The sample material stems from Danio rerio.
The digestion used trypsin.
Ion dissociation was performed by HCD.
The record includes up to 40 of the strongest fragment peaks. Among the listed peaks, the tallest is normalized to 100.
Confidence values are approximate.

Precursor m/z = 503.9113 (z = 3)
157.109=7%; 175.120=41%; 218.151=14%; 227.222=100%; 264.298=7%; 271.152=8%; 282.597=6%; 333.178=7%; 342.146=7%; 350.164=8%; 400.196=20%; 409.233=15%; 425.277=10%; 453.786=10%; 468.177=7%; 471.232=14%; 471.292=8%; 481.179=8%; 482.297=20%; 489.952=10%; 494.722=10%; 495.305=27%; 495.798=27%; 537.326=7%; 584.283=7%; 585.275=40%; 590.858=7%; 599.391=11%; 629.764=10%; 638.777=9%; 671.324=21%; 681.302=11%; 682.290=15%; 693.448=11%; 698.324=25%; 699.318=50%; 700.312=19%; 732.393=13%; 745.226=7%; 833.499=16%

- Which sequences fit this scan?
  1. RNEANNINNHDAK (99%)

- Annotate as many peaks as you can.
  m/z 218.15: y2
m/z 333.18: y3
m/z 584.28: y5
m/z 698.32: y6
m/z 271.15: b2
m/z 400.20: b3
m/z 471.23: b4
m/z 585.28: b5
m/z 699.32: b6
m/z 350.16: b6++
m/z 682.29: b6-NH3
m/z 671.32: a6
m/z 481.18: int NNHD

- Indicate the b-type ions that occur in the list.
  b2, b3, b4, b5 and b6.

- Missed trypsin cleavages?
  The peptide has 1, after R1.